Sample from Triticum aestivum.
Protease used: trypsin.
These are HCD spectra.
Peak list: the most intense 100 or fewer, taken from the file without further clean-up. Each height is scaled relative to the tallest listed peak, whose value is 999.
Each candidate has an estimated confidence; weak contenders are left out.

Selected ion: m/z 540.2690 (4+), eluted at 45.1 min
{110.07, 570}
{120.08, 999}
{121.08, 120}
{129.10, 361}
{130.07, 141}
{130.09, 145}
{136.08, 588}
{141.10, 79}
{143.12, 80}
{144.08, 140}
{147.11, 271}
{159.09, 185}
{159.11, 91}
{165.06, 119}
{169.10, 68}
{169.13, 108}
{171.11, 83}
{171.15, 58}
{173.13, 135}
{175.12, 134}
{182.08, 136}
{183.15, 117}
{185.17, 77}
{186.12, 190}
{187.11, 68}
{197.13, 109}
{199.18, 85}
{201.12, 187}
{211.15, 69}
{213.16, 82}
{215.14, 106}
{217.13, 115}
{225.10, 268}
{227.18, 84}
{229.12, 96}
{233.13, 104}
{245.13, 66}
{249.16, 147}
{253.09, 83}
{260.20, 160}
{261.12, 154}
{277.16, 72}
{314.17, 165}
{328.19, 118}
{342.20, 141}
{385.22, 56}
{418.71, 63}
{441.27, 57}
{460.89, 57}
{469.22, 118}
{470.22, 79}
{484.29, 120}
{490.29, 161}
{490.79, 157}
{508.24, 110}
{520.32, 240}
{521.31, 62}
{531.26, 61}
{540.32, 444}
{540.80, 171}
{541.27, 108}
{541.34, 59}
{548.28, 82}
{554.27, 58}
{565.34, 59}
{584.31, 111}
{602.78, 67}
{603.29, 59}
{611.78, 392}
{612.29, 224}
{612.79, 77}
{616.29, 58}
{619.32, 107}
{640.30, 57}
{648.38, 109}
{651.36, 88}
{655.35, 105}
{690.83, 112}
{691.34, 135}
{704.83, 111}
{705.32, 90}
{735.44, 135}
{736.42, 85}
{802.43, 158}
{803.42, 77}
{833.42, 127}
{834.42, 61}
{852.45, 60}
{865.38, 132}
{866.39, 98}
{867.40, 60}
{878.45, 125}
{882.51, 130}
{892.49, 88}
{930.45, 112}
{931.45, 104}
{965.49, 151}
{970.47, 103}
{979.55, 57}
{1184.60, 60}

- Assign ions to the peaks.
  147.11 y1, 260.20 y2, 520.32 y4, 651.36 y5, 385.22 b3, 548.28 b4, 619.32 b5, 833.42 b7, 970.47 b8, 554.27 b9(2+), 611.78 b10(2+), 704.83 b11(2+), 129.10 y1-H2O, 130.09 y1-NH3, 531.26 b4-NH3, 602.78 b10-H2O(2+), 110.07 imm(H), 136.08 imm(Y), 159.09 imm(W), 521.31 y4 M+1, 603.29 b10-H2O(2+) M+1, 612.29 b10(2+) M+1, 612.79 b10(2+) M+2, 834.42 b7 M+1

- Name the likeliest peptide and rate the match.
  DRLYAVDHHDWVMPYLK (secure, 99%)

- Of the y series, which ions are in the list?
  y1, y2, y4 and y5.

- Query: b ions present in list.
  b3, b4, b5, b7, b8, b9, b10 and b11.